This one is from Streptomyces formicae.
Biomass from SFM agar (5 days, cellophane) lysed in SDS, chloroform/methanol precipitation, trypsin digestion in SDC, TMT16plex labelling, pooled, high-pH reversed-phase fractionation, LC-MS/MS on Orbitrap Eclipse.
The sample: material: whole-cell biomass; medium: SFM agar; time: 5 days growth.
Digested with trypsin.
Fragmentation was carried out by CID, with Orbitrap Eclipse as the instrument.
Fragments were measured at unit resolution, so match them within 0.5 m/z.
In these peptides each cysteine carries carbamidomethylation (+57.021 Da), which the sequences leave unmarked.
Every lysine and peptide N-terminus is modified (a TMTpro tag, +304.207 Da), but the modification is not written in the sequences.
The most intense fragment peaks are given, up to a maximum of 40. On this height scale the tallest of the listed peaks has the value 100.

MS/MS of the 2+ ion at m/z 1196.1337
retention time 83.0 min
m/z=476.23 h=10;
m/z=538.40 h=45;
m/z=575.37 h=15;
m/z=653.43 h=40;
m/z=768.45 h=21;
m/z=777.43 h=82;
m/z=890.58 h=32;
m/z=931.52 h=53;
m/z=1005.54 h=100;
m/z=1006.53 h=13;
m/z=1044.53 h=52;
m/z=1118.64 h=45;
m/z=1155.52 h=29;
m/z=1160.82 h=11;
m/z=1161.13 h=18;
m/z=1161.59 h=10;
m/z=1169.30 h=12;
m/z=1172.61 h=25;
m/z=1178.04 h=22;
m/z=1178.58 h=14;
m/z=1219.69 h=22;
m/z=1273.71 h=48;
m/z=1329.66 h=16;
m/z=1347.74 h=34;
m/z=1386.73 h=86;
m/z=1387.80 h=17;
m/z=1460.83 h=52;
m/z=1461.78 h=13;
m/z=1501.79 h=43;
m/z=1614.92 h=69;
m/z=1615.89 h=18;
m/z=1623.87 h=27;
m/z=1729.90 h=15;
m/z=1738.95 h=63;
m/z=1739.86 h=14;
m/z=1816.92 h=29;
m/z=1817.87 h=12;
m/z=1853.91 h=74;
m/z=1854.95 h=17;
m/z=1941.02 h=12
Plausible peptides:
#1 GNVSDIDLTQLYDDSK	99%
Modified residues: only the fixed ones; Calculated mass: 2390.2462 Da; Precursor mass error: +2.8 ppm; Bonds covered: 14 of 15; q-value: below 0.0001; Organism: Streptomyces formicae; Measured neutral mass: 2390.253 Da; Order not shown by the fragments: G1-N2
Peak annotations:
m/z=476.23 h=10 label=b2;
m/z=538.40 h=45 label=y2;
m/z=575.37 h=15 label=b3;
m/z=653.43 h=40 label=y3;
m/z=768.45 h=21 label=y4;
m/z=777.43 h=82 label=b5;
m/z=890.58 h=32 label=b6;
m/z=931.52 h=53 label=y5;
m/z=1005.54 h=100 label=b7;
m/z=1006.53 h=13 label=b7 iso1;
m/z=1044.53 h=52 label=y6;
m/z=1118.64 h=45 label=b8;
m/z=1155.52 h=29 label=n/a;
m/z=1160.82 h=11 label=n/a;
m/z=1161.13 h=18 label=n/a;
m/z=1161.59 h=10 label=n/a;
m/z=1169.30 h=12 label=n/a;
m/z=1172.61 h=25 label=y7;
m/z=1178.04 h=22 label=n/a;
m/z=1178.58 h=14 label=n/a;
m/z=1219.69 h=22 label=b9;
m/z=1273.71 h=48 label=y8;
m/z=1329.66 h=16 label=b10-H2O;
m/z=1347.74 h=34 label=b10;
m/z=1386.73 h=86 label=y9;
m/z=1387.80 h=17 label=y9 iso1;
m/z=1460.83 h=52 label=b11;
m/z=1461.78 h=13 label=b11 iso1;
m/z=1501.79 h=43 label=y10;
m/z=1614.92 h=69 label=y11;
m/z=1615.89 h=18 label=y11 iso1;
m/z=1623.87 h=27 label=b12;
m/z=1729.90 h=15 label=y12;
m/z=1738.95 h=63 label=b13;
m/z=1739.86 h=14 label=b13 iso1;
m/z=1816.92 h=29 label=y13;
m/z=1817.87 h=12 label=y13 iso1;
m/z=1853.91 h=74 label=b14;
m/z=1854.95 h=17 label=b14 iso1;
m/z=1941.02 h=12 label=b15